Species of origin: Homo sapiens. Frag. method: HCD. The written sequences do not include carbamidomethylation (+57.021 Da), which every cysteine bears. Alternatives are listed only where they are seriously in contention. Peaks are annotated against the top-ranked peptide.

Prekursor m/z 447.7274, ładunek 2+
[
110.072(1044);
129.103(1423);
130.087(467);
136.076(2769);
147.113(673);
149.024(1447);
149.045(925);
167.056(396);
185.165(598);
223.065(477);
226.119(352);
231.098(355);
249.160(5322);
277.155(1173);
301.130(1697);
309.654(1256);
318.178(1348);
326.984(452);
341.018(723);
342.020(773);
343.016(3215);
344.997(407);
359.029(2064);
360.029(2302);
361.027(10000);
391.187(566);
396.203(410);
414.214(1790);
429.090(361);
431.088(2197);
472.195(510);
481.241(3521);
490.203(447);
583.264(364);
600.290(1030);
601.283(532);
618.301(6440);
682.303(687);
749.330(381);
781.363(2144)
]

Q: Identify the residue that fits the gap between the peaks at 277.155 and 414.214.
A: The observed gap, 137.059, agrees with the residue mass of histidine (H), 137.059.

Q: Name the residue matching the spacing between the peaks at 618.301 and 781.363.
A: Gap of 163.062 observed, consistent with residue mass 163.063 for tyrosine (Y).

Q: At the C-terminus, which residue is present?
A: Lysine (K)

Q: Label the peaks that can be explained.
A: 110.07 imm H | 129.10 y1-H2O | 130.09 y1-NH3 | 136.08 imm Y | 147.11 y1 | 249.16 a2 | 277.16 b2 | 301.13 int YH | 309.65 y5++ | 318.18 y3 | 391.19 y6++ | 396.20 b3-H2O | 414.21 b3 | 472.20 int HYGN | 481.24 y4 | 618.30 y5 | 781.36 y6

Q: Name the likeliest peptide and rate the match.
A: IYHYGNK
Match confidence: firm, 99%

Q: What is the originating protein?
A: Lariat debranching enzyme (DBR1, Q9UK59), residues 180 to 186.

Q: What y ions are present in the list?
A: y1, y3, y4, y5 and y6.

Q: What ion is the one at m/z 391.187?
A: m/z 391.187 is assigned as y6++, that is, the last 6 residues (YHYGNK), charge 2+.

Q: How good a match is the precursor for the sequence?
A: Calculated m/z 447.7271 implies an error of +0.8 ppm.